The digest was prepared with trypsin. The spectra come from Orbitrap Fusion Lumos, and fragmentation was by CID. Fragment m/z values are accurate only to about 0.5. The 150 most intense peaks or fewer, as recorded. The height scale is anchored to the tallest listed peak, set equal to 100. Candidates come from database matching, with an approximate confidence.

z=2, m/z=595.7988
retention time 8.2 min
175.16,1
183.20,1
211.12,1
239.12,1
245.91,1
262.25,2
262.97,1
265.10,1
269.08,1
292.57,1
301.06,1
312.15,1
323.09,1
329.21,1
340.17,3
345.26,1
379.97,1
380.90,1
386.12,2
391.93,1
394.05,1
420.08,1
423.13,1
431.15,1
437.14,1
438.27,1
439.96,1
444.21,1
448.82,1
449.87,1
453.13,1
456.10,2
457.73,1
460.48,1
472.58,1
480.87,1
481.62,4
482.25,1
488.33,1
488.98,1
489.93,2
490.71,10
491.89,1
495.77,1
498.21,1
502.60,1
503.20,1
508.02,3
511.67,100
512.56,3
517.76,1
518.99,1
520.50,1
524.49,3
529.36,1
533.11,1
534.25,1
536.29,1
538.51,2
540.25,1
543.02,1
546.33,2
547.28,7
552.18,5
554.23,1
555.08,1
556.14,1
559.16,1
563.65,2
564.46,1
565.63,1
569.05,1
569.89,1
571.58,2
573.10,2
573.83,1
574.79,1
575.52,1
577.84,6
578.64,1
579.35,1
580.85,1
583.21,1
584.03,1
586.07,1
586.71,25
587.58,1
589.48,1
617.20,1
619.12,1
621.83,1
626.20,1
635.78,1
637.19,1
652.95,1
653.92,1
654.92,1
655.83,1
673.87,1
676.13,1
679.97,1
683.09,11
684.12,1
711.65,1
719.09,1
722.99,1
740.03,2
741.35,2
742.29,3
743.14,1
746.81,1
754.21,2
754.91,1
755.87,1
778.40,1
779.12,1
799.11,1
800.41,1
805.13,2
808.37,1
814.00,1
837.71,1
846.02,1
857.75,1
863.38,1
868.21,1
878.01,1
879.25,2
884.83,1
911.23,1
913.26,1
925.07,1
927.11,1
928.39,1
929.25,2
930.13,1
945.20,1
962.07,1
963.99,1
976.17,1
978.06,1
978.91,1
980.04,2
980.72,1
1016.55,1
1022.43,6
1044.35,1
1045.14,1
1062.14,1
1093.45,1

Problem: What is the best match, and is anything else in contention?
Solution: PAPGNAPAEGGPR - very high, 99%

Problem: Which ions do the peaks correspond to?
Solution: 683.09 -> y7; 754.21 -> y8 +A; 1022.43 -> y11 +PGN; 511.67 -> y11++; 547.28 -> y12++ +A; 508.02 -> b6; 586.71 -> parent-H2O++; 684.12 -> y7 isotope

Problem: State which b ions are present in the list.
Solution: b6.

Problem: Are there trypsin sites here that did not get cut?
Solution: The peptide contains none.